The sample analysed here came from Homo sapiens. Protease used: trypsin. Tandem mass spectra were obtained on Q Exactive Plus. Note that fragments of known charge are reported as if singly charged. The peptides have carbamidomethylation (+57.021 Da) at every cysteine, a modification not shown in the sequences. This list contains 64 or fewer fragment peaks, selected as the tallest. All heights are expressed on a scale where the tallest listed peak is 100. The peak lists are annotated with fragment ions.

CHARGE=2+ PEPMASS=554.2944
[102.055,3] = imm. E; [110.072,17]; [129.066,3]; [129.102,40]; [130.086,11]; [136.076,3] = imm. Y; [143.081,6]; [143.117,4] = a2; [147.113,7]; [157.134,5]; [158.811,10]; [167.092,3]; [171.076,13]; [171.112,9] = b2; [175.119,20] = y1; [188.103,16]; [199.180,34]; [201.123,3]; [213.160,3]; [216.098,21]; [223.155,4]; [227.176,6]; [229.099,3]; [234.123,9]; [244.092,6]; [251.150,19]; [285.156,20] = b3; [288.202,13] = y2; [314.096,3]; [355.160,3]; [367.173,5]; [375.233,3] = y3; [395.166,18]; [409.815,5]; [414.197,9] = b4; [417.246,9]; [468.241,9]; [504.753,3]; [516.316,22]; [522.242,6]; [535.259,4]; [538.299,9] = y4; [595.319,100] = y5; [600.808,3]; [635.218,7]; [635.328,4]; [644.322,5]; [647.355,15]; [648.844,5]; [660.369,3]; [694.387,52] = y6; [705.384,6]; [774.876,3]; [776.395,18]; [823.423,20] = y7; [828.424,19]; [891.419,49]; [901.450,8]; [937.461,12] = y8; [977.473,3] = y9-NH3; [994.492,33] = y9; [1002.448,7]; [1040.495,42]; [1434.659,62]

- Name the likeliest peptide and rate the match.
  LGNEVGYSIR (0.99)

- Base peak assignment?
  m/z 595.319: y5, the last 5 residues (GYSIR), charge 1+.

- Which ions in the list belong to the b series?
  b2, b3 and b4.

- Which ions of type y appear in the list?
  y1, y2, y3, y4, y5, y6, y7, y8 and y9.

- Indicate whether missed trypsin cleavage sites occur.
  None were missed.